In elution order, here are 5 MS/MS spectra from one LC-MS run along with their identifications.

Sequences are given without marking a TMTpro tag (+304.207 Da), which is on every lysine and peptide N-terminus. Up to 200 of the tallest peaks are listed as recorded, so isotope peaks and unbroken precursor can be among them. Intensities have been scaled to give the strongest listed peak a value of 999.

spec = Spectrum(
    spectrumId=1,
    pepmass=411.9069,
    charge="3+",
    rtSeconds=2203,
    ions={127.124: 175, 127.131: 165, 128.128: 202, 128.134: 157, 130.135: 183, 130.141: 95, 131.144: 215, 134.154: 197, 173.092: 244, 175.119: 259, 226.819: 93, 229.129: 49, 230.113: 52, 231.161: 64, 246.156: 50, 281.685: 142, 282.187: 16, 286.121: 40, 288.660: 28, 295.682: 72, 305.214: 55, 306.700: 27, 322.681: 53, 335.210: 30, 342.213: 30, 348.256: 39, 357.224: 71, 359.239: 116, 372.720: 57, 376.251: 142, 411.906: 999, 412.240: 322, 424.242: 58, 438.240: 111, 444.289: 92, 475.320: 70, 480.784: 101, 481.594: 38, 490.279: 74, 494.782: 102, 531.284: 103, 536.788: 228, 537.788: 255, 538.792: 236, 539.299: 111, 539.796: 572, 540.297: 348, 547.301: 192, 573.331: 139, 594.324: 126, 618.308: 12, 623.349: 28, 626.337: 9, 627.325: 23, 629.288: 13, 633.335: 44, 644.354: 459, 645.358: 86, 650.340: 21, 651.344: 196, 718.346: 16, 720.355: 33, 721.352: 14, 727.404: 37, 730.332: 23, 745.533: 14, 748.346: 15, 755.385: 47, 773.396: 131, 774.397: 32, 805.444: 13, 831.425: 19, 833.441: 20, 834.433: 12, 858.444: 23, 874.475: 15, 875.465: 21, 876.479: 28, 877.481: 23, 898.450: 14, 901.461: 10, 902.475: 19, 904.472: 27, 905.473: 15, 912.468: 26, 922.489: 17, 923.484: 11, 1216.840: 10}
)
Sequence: REPGMLAR [high, 99%]
Modified residues: only the fixed ones; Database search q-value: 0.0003; Observed mass: 1232.699 Da
Peak identities: 127.124 -> reporter; 127.131 -> reporter; 128.128 -> reporter; 128.134 -> reporter; 130.135 -> reporter; 130.141 -> reporter; 131.144 -> reporter; 134.154 -> reporter; 175.119 -> y1; 229.129 -> y2-NH3; 231.161 -> b1++; 246.156 -> y2; 286.121 -> int(PGM); 295.682 -> b2++; 305.214 -> tag ion; 322.681 -> y6++; 342.213 -> y3-NH3; 359.239 -> y3; 372.720 -> b4++; 411.906 -> prec+++; 412.240 -> prec+++ iso1; 438.240 -> b5++; 490.279 -> y4; 494.782 -> b6++; 547.301 -> y5; 573.331 -> b2-NH3; 627.325 -> y6-NH3; 644.354 -> y6; 645.358 -> y6 iso1; 727.404 -> b4-NH3; 755.385 -> y7-H2O; 773.396 -> y7; 774.397 -> y7 iso1; 858.444 -> b5-NH3; 875.465 -> b5

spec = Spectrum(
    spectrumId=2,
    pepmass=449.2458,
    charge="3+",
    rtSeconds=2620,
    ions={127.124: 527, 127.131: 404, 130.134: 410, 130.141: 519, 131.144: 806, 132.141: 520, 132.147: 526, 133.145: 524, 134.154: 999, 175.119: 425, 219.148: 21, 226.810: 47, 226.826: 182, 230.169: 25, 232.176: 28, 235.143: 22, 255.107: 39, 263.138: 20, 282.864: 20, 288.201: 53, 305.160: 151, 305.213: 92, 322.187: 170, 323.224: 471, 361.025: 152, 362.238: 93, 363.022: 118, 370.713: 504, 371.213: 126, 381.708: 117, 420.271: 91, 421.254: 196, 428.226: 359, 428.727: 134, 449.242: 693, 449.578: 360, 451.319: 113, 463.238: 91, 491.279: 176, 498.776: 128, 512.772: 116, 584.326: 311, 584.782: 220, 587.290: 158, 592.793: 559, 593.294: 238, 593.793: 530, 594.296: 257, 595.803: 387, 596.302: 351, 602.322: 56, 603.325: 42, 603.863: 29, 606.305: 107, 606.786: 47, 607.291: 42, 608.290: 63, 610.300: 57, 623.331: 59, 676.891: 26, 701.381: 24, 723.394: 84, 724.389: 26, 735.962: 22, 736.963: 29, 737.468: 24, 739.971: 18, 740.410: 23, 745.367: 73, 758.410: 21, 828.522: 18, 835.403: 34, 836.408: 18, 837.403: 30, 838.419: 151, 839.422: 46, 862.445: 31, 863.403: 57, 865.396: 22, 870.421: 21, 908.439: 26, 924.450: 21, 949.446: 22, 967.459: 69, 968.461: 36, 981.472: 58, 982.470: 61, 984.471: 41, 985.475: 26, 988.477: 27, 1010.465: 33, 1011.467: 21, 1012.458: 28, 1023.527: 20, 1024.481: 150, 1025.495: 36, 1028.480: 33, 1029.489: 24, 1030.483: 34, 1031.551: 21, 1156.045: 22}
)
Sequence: GEDRYVFR [high, 99%]
Modified residues: only the fixed ones; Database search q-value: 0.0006; Observed mass: 1344.716 Da
Peak identities: 127.124 -> reporter; 127.131 -> reporter; 130.134 -> reporter; 130.141 -> reporter; 131.144 -> reporter; 132.141 -> reporter; 132.147 -> reporter; 133.145 -> reporter; 134.154 -> reporter; 175.119 -> y1; 235.143 -> int(YV-CO); 263.138 -> int(YV); 305.160 -> y2-NH3; 305.213 -> tag ion; 322.187 -> y2; 362.238 -> b1; 370.713 -> y5++; 371.213 -> y5++ iso1; 381.708 -> b4++; 421.254 -> y3; 428.226 -> y6++; 428.727 -> y6++ iso1; 449.242 -> prec+++; 449.578 -> prec+++ iso1; 463.238 -> b5++; 491.279 -> b2; 512.772 -> b6++; 584.326 -> y4; 606.305 -> b3; 723.394 -> y5-NH3; 740.410 -> y5; 745.367 -> b4-NH3; 838.419 -> y6-NH3; 839.422 -> y6-NH3 iso1; 908.439 -> b5-NH3; 967.459 -> y7-NH3; 968.461 -> y7-NH3 iso1

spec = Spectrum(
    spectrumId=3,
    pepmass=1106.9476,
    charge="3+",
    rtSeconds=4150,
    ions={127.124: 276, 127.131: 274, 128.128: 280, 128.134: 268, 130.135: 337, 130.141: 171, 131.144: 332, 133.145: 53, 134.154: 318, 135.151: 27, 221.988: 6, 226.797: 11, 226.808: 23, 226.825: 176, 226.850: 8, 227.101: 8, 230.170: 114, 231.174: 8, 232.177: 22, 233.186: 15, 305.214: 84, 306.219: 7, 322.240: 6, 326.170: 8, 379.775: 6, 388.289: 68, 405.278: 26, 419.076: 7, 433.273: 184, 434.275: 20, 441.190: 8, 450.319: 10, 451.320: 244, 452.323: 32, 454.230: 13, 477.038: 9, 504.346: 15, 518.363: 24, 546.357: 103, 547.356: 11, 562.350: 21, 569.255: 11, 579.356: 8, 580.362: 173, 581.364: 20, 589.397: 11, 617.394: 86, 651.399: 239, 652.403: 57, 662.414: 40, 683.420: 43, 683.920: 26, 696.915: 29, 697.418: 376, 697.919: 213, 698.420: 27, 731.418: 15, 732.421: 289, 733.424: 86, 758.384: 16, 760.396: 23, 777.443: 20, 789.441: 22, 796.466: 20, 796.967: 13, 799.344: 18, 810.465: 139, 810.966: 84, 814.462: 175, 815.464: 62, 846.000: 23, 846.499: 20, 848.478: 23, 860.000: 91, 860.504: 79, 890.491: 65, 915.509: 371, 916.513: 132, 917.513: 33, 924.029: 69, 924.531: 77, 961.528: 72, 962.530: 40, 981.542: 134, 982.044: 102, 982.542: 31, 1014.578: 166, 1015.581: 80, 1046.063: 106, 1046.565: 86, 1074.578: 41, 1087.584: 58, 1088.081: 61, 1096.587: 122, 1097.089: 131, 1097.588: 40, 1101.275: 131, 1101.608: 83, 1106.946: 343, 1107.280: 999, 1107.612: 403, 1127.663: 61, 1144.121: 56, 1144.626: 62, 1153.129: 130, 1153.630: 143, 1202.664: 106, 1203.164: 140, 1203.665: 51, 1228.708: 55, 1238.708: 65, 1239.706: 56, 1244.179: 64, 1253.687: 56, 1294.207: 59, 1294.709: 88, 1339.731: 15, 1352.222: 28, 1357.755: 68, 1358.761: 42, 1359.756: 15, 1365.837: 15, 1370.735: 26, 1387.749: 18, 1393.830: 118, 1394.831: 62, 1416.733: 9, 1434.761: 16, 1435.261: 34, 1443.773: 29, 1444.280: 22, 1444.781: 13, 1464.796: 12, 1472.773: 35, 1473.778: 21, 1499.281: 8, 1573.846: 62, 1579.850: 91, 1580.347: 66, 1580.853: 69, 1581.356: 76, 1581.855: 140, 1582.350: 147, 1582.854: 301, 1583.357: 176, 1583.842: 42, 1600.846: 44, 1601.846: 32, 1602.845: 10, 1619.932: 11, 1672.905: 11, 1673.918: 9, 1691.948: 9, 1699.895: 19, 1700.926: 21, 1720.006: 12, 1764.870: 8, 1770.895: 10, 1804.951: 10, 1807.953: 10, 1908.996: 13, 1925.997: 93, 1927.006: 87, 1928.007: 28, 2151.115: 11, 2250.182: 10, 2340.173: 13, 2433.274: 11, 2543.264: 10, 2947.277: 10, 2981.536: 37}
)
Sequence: QLADGTAKPEVQDETLVTYAEK [high, 99%]
Modified residues: only the fixed ones; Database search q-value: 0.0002; Observed mass: 3317.821 Da
Peak identities: 127.124 -> reporter; 127.131 -> reporter; 128.128 -> reporter; 128.134 -> reporter; 130.135 -> reporter; 130.141 -> reporter; 131.144 -> reporter; 133.145 -> reporter; 134.154 -> reporter; 135.151 -> reporter; 227.101 -> int(PE); 305.214 -> tag ion; 306.219 -> tag ion iso1; 326.170 -> int(PEV); 405.278 -> a1; 433.273 -> b1; 434.275 -> b1 iso1; 451.320 -> y1; 452.323 -> y1 iso1; 454.230 -> int(PEVQ); 504.346 -> int(AK); 518.363 -> a2; 546.357 -> b2; 547.356 -> b2 iso1; 562.350 -> y2-H2O; 569.255 -> int(PEVQD); 580.362 -> y2; 581.364 -> y2 iso1; 589.397 -> a3; 617.394 -> b3; 651.399 -> y3; 652.403 -> y3 iso1; 662.414 -> int(GTAK); 697.418 -> b8++; 697.919 -> b8++ iso1; 698.420 -> b8++ iso2; 732.421 -> b4; 733.424 -> b4 iso1; 789.441 -> b5; 810.465 -> b10++; 810.966 -> b10++ iso1; 814.462 -> y4; 815.464 -> y4 iso1; 860.000 -> b11++; 860.504 -> b11++ iso1; 890.491 -> b6; 915.509 -> y5; 916.513 -> y5 iso1; 917.513 -> y5 iso2; 924.029 -> b12++; 924.531 -> b12++ iso1; 961.528 -> b7; 962.530 -> b7 iso1; 981.542 -> b13++; 982.044 -> b13++ iso1; 982.542 -> b13++ iso2; 1014.578 -> y6; 1015.581 -> y6 iso1; 1046.063 -> b14++; 1046.565 -> b14++ iso1; 1087.584 -> b15-H2O++; 1088.081 -> b15-H2O++ iso1; 1096.587 -> b15++; 1097.089 -> b15++ iso1; 1097.588 -> b15++ iso2; 1101.275 -> prec-NH3+++; 1101.608 -> prec-NH3+++ iso1; 1106.946 -> prec+++; 1107.280 -> prec+++ iso1; 1107.612 -> prec+++ iso2; 1127.663 -> y7; 1144.121 -> b16-H2O++; 1144.626 -> b16-H2O++ iso1; 1153.129 -> b16++; 1153.630 -> b16++ iso1; 1202.664 -> b17++; 1203.164 -> b17++ iso1; 1203.665 -> b17++ iso2; 1228.708 -> y8; 1244.179 -> b18-H2O++; 1294.207 -> y18++; 1294.709 -> y18++ iso1; 1339.731 -> y9-H2O; 1357.755 -> y9; 1358.761 -> y9 iso1; 1359.756 -> y9 iso2; 1365.837 -> a8; 1393.830 -> b8; 1394.831 -> b8 iso1; 1434.761 -> b21++; 1435.261 -> y21-NH3++; 1443.773 -> y21++; 1444.280 -> y21++ iso1; 1444.781 -> y21++ iso2; 1472.773 -> y10; 1473.778 -> y10 iso1; 1600.846 -> y11; 1601.846 -> y11 iso1; 1602.845 -> y11 iso2; 1619.932 -> b10; 1699.895 -> y12; 1925.997 -> y14; 1927.006 -> y14 iso1; 1928.007 -> y14 iso2

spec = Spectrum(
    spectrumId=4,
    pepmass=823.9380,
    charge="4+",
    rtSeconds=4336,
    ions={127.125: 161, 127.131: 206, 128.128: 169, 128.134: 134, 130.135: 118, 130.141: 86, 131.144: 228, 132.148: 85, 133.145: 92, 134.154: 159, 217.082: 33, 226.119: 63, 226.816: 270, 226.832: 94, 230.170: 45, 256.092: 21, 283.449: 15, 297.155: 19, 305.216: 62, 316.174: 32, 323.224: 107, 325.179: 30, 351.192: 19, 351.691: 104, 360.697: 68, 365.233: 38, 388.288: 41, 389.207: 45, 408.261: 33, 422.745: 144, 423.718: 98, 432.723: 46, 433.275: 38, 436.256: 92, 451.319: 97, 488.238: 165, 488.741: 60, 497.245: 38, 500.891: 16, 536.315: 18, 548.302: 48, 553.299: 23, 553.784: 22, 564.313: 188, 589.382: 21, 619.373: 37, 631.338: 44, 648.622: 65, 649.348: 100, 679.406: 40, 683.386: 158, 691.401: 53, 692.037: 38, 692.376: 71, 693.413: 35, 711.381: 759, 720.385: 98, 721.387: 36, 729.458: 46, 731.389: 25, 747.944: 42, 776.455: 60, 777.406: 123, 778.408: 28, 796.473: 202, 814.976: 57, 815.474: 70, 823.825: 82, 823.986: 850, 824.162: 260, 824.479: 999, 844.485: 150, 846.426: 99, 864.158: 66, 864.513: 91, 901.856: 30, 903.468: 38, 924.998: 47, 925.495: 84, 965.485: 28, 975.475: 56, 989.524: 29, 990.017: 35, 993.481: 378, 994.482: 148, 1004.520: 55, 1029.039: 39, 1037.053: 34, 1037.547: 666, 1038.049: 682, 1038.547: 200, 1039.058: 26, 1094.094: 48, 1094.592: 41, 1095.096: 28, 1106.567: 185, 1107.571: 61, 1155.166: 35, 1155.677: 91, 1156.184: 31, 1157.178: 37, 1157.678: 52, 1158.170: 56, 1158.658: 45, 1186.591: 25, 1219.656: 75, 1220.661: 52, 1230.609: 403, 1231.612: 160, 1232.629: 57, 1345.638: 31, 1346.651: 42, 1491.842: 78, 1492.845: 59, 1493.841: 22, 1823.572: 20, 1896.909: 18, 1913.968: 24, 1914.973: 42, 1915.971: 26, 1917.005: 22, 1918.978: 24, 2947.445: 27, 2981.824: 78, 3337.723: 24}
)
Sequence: QDTAGSELLPQAKDPETTAQWIER [high, 99%]
Modified residues: only the fixed ones; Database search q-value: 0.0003; Observed mass: 3291.723 Da
Peak identities: 127.125 -> reporter; 127.131 -> reporter; 128.128 -> reporter; 128.134 -> reporter; 130.135 -> reporter; 130.141 -> reporter; 131.144 -> reporter; 132.148 -> reporter; 133.145 -> reporter; 134.154 -> reporter; 297.155 -> int(PQA); 305.216 -> tag ion; 433.275 -> b1; 548.302 -> b2; 619.373 -> int(AKD); 631.338 -> b3-H2O; 649.348 -> b3; 692.037 -> y15+++; 692.376 -> y15+++ iso1; 720.385 -> b4; 721.387 -> b4 iso1; 729.458 -> int(PQAK); 731.389 -> y5; 777.406 -> b5; 778.408 -> b5 iso1; 844.485 -> int(PQAKD); 846.426 -> b6-H2O; 903.468 -> y7; 924.998 -> y13++; 925.495 -> y13++ iso1; 965.485 -> a7; 975.475 -> b7-H2O; 993.481 -> b7; 994.482 -> b7 iso1; 1004.520 -> y8; 1029.039 -> y15-NH3++; 1037.547 -> y15++; 1038.049 -> y15++ iso1; 1038.547 -> y15++ iso2; 1039.058 -> y15++ iso3; 1094.094 -> y16++; 1094.592 -> y16++ iso1; 1095.096 -> y16++ iso2; 1106.567 -> b8; 1107.571 -> b8 iso1; 1219.656 -> b9; 1220.661 -> b9 iso1; 1230.609 -> y10; 1231.612 -> y10 iso1; 1345.638 -> y11; 1346.651 -> y11 iso1

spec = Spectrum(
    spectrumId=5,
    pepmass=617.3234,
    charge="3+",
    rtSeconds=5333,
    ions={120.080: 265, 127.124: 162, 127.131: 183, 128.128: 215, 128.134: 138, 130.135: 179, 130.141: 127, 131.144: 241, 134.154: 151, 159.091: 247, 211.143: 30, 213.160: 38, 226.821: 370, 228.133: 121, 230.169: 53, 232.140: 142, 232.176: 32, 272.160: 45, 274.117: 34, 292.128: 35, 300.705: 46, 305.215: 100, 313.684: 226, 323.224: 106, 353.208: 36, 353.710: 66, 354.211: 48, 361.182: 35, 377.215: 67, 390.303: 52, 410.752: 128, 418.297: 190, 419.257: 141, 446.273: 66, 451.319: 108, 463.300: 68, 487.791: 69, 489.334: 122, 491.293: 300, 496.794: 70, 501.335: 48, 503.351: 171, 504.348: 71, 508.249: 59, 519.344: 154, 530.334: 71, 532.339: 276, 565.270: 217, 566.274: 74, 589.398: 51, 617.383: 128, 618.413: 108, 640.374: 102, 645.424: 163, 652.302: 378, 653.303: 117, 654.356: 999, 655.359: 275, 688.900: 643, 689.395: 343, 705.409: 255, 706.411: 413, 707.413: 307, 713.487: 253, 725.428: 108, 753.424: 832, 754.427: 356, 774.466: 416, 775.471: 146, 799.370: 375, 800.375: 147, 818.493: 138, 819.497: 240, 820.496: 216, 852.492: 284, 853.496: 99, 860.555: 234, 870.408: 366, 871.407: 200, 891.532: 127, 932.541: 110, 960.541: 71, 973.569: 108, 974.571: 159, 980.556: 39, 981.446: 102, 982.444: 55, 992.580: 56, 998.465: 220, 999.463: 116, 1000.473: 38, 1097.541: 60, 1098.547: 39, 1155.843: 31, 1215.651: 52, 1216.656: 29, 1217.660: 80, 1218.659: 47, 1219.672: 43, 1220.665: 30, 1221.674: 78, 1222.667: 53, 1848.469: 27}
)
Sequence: WYVVQAFSGFEGR [high, 99%]
Modified residues: only the fixed ones; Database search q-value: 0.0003; Observed mass: 1848.948 Da
Peak identities: 120.080 -> Imm-F; 127.124 -> reporter; 127.131 -> reporter; 128.128 -> reporter; 128.134 -> reporter; 130.135 -> reporter; 130.141 -> reporter; 131.144 -> reporter; 134.154 -> reporter; 159.091 -> Imm-W; 228.133 -> int(VQ); 232.140 -> y2; 274.117 -> int(FSG-H2O); 292.128 -> int(FSG); 305.215 -> tag ion; 361.182 -> y3; 463.300 -> a1; 491.293 -> b1; 508.249 -> y4; 565.270 -> y5; 566.274 -> y5 iso1; 652.302 -> y6; 653.303 -> y6 iso1; 654.356 -> b2; 655.359 -> b2 iso1; 725.428 -> a3; 753.424 -> b3; 754.427 -> b3 iso1; 799.370 -> y7; 800.375 -> y7 iso1; 852.492 -> b4; 853.496 -> b4 iso1; 870.408 -> y8; 871.407 -> y8 iso1; 980.556 -> b5; 981.446 -> y9-NH3; 982.444 -> y9-NH3 iso1; 998.465 -> y9; 999.463 -> y9 iso1; 1000.473 -> y9 iso2; 1097.541 -> y10; 1098.547 -> y10 iso1

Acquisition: Peptides were produced with trypsin as the protease. Instrument used: Orbitrap Fusion Lumos.